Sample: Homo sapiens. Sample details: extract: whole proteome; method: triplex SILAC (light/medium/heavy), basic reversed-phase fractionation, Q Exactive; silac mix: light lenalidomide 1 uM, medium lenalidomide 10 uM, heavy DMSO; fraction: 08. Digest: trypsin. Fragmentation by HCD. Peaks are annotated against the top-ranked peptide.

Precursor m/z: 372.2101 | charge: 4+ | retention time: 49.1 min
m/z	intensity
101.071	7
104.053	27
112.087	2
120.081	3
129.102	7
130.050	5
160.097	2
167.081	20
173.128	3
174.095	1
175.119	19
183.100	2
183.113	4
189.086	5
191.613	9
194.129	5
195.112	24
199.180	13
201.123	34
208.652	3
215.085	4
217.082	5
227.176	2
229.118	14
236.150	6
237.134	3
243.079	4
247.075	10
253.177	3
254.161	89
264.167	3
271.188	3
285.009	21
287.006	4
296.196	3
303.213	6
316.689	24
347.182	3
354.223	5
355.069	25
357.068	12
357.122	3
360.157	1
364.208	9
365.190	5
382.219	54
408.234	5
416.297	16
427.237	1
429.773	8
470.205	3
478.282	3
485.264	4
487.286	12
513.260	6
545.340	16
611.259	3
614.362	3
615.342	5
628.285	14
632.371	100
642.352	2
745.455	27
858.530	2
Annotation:
175.12: y(1) +R
303.21: y(2) +K
416.30: y(3) +L
208.65: y(3)++
545.34: y(4) +E
632.37: y(5) +S
316.69: y(5)++
745.46: y(6) +I
429.77: y(7)++ +L
487.29: y(8)++ +D
254.16: b(2) +RP
382.22: b(3) +Q
191.61: b(3)++
513.26: b(4) +M
628.29: b(5) +D
264.17: y(4)-H2O++
614.36: y(5)-H2O
615.34: y(5)-NH3
478.28: y(8)-H2O++
236.15: b(2)-H2O
237.13: b(2)-NH3
364.21: b(3)-H2O
365.19: b(3)-NH3
183.10: b(3)-NH3++
611.26: b(5)-NH3
354.22: a(3)
485.26: a(4)
173.13: int. IS-CO
183.11: int. IS-H2O
189.09: int. SE-CO
199.18: int. LI-CO
201.12: int. IS
217.08: int. SE
227.18: int. LI
229.12: int. DL
247.08: int. MD
360.16: int. MDL
101.07: imm Q
104.05: imm M
112.09: imm R-NH3
Best hit: RPQMDLISELKR
Certainty: 0.99
Runners-up: -
PTMs: none | Theoretical neutral mass: 1484.8133 Da | Precursor neutral mass: 1484.811 Da | Order not shown by the fragments: R1-P2